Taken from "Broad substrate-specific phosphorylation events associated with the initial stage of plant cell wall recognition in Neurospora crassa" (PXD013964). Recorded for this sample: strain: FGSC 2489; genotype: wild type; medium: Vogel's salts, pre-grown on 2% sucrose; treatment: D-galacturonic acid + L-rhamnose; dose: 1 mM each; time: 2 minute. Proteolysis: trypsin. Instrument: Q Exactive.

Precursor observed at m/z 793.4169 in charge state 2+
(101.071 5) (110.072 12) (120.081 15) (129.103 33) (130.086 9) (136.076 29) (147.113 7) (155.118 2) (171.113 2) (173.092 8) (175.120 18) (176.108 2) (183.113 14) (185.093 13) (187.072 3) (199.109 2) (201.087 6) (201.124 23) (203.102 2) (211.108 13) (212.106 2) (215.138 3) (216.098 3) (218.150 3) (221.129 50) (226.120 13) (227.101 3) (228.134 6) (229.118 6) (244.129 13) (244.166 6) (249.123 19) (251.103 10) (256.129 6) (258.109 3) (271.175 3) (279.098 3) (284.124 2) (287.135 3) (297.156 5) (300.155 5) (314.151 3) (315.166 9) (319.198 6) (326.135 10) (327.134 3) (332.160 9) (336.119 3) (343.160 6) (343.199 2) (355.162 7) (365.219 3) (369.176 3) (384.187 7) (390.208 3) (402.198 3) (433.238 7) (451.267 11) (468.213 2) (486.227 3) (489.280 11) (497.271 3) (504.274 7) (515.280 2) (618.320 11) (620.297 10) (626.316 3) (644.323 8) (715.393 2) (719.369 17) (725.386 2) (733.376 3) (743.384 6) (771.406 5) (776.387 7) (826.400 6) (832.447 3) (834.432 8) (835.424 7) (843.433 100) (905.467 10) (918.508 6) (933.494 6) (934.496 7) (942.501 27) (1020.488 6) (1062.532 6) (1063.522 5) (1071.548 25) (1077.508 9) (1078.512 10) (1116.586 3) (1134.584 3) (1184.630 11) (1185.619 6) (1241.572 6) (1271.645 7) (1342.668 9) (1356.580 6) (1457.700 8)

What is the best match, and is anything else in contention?
KDASLEVPQESLNR (confidence 99%)

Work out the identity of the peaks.
101.071,Imm-Q
175.120,y1+
226.120,b2-H2O+
227.101,b2-NH3+
244.129,b2+
297.156,b3-H2O+
315.166,b3+
355.162,internal PQE
384.187,b4-H2O+
402.198,b4+
489.280,y4+
497.271,b5-H2O+
515.280,b5+
618.320,y5+
626.316,b6-H2O+
644.323,b6+
715.393,a7+
725.386,b7-H2O+
743.384,b7+
826.400,y7-NH3+
843.433,y7+
942.501,y8+
1071.548,y9+
1184.630,y10+
1271.645,y11+
1457.700,y13+

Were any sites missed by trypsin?
Count: 1. Location: after K1.